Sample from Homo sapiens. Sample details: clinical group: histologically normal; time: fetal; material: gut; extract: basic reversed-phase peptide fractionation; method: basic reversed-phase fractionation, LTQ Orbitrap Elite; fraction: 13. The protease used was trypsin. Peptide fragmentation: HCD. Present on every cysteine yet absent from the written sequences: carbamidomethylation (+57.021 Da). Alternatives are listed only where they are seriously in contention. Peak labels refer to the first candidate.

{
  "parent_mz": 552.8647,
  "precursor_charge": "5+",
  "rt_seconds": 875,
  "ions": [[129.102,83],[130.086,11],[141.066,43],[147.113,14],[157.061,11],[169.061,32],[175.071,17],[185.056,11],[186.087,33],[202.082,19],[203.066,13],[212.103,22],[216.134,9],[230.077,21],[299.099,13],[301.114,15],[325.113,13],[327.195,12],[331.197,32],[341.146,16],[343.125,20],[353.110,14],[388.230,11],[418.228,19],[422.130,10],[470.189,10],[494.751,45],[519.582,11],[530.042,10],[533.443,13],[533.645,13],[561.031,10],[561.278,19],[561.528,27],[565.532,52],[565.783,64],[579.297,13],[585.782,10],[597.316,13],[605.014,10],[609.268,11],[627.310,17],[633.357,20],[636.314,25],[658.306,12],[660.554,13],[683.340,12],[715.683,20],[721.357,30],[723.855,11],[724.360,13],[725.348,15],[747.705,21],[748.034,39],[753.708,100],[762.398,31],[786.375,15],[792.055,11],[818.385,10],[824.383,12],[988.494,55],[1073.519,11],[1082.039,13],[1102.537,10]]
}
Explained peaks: 147.113 (y1), 331.197 (y3), 418.228 (y4), 633.357 (y6), 762.398 (y7), 988.494 (y9), 494.751 (y9++), 1102.537 (y10), 723.855 (y13++), 597.316 (y16+++), 683.340 (y18+++), 721.357 (y19+++), 753.708 (y20+++), 186.087 (b2), 301.114 (b3), 129.102 (y1-H2O), 130.086 (y1-NH3), 216.134 (y2-H2O), 169.061 (b2-NH3), 341.146 (int PNE), 470.189 (int PNEE), 658.306 (int PEESKS), 724.360 (y13++ isotope)
Peptide: ANDSNPNEESKKTDKNPEESKSPSK (confidence 0.99)
Precursor error: +0.9 ppm
Explained intensity: 46%
Species: Homo sapiens
Residues the ladder does not order: A1-N2, S4-N5, S10-K12, T13-K15, P17-E18, S20-K21, P23-S24